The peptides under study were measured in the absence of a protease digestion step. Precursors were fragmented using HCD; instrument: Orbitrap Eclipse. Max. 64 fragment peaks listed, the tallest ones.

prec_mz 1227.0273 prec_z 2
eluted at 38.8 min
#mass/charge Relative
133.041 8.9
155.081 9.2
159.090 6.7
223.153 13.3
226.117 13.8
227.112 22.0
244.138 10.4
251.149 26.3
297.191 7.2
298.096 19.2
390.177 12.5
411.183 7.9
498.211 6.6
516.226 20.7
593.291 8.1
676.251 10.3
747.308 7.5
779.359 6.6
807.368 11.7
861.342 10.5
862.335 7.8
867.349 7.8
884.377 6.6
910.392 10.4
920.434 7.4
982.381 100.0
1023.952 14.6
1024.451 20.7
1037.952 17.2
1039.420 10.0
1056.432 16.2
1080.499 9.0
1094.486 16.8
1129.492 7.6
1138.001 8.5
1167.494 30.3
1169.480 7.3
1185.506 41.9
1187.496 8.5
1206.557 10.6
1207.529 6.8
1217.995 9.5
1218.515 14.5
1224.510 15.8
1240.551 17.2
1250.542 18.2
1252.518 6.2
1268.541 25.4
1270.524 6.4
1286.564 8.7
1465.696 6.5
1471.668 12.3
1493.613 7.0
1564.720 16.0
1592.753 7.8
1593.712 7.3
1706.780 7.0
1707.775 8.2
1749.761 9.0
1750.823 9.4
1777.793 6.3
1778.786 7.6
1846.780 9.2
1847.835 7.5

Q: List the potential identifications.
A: {"SRYWC[+57.0215]NDGKTPGAVNAC[+57.0215]HLSC[+57.0215]": "confident, 99%"}

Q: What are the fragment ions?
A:
133.041,imm C(cam)
155.081,internal PG
159.090,imm W
223.153,internal HL-CO
226.117,internal PGA
227.112,b2-NH3
244.138,b2
251.149,internal HL
298.096,internal C[+57.0215]H
390.177,b3-NH3
498.211,y4-H2O
516.226,y4
593.291,b4
676.251,y5
861.342,y7
867.349,b6
982.381,b7
1023.952,y18++
1024.451,y18++ iso1
1037.952,b18++
1039.420,b8
1094.486,b19++
1129.492,b20-NH3++
1138.001,b20++
1167.494,b9
1185.506,y11
1218.515,precursor-NH3++
1240.551,a10
1250.542,b10-H2O
1268.541,b10
1286.564,y12
1471.668,y14
1564.720,a14
1592.753,b14
1706.780,b15
1707.775,b15 iso1
1777.793,b16
1778.786,b16 iso1

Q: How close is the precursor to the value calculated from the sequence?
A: Expected m/z 1227.0308; deviation -2.9 ppm.

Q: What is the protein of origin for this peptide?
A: Lysozyme C (LYZ, P61626), residues 79 to 99.